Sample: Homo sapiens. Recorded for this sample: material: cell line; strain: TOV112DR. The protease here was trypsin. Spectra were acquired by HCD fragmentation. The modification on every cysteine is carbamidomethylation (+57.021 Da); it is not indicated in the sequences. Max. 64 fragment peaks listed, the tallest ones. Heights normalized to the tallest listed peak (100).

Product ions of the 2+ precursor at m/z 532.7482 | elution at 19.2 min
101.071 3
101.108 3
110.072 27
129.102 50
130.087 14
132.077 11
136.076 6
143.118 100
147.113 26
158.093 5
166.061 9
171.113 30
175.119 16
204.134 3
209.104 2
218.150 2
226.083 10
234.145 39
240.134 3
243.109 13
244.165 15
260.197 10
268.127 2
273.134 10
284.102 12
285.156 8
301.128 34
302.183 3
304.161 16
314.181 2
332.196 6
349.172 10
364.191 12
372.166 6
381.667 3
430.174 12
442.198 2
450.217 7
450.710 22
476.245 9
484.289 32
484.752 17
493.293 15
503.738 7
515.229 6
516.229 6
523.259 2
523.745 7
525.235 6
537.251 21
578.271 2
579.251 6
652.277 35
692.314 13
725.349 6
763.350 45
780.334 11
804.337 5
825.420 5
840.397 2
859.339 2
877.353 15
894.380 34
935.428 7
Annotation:
101.071 imm(Q)
101.108 imm(K)
129.102 y1-18
130.087 y1-17
143.118 a2
147.113 y1
171.113 b2
234.145 y2
243.109 int(NQ)
268.127 b3-17
285.156 b3
349.172 y3
381.667 y7-18^2+
450.217 y4
523.745 p-18^2+
537.251 y5
652.277 y6
780.334 y7
877.353 y8-17
894.380 y8
Leading candidate: GLNQDSTDSK 99%
Molecular formula: C41H69N13O20; Calculated mass: 1063.4782 Da; Mass error: +3.4 ppm; Matched intensity: 49%; Protein match: Eukaryotic translation initiation factor 2D (EIF2D, P41214); Observed mass: 1063.482 Da